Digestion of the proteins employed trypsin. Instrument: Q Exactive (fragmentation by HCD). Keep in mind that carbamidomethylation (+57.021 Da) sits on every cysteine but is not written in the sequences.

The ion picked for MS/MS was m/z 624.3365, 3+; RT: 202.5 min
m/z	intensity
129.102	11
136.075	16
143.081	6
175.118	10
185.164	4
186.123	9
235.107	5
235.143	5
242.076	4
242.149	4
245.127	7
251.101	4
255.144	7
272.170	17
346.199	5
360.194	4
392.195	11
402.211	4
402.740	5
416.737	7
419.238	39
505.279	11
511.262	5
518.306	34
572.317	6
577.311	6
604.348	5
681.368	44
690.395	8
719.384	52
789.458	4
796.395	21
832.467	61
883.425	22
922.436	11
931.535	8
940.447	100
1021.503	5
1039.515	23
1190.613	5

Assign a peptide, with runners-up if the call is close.
* AAGKPFFLVGSDYVFPR (0.90)

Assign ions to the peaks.
* 175.118 = y1
* 272.170 = y2
* 419.238 = y3
* 518.306 = y4
* 681.368 = y5
* 796.395 = y6
* 883.425 = y7
* 940.447 = y8
* 1039.515 = y9
* 143.081 = b2
* 572.317 = b6
* 719.384 = b7
* 360.194 = b7^2+
* 832.467 = b8
* 416.737 = b8^2+
* 931.535 = b9
* 1190.613 = b12
* 255.144 = y2-NH3
* 402.211 = y3-NH3
* 922.436 = y8-H2O
* 1021.503 = y9-H2O
* 186.123 = int(GK)
* 245.127 = int(PF)
* 392.195 = int(PFF)
* 505.279 = int(PFFL)
* 604.348 = int(PFFLV)
* 136.075 = Y immonium